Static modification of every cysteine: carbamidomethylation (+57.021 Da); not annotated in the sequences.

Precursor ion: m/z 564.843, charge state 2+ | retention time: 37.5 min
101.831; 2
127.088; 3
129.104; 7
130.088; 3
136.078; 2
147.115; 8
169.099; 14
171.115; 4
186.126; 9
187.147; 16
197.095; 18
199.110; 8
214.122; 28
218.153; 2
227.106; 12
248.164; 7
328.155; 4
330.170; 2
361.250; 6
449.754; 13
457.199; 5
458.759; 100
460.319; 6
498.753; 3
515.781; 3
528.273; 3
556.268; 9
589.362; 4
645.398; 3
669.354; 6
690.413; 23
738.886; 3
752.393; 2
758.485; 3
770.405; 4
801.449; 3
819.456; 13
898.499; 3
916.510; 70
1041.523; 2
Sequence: LGAELALADKK
Reliability: probable
Modified residues: none | Matched intensity: 5% | Protein match: UTP--glucose-1-phosphate uridylyltransferase (galU, A0AAW9JYN3) | Stretches of unproven order: L1-G2, A3-E4, A6-K10
Labelled peaks:
101.831; 2 ?
127.088; 3 ?
129.104; 7 ?
130.088; 3 y1-17
136.078; 2 ?
147.115; 8 y1
169.099; 14 ?
171.115; 4 b2
186.126; 9 ?
187.147; 16 ?
197.095; 18 ?
199.110; 8 ?
214.122; 28 ?
218.153; 2 ?
227.106; 12 ?
248.164; 7 ?
328.155; 4 ?
330.170; 2 ?
361.250; 6 ?
449.754; 13 ?
457.199; 5 ?
458.759; 100 ?
460.319; 6 ?
498.753; 3 ?
515.781; 3 ?
528.273; 3 ?
556.268; 9 ?
589.362; 4 ?
645.398; 3 y6
669.354; 6 ?
690.413; 23 ?
738.886; 3 ?
752.393; 2 ?
758.485; 3 y7
770.405; 4 ?
801.449; 3 ?
819.456; 13 ?
898.499; 3 ?
916.510; 70 ?
1041.523; 2 ?

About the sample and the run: Recorded for this sample: material: bacterial cells; medium: meat simulation medium; time: exponential growth phase. Enzyme used for proteolysis: trypsin. MS instrument: Q Exactive HF-X | fragmentation: HCD.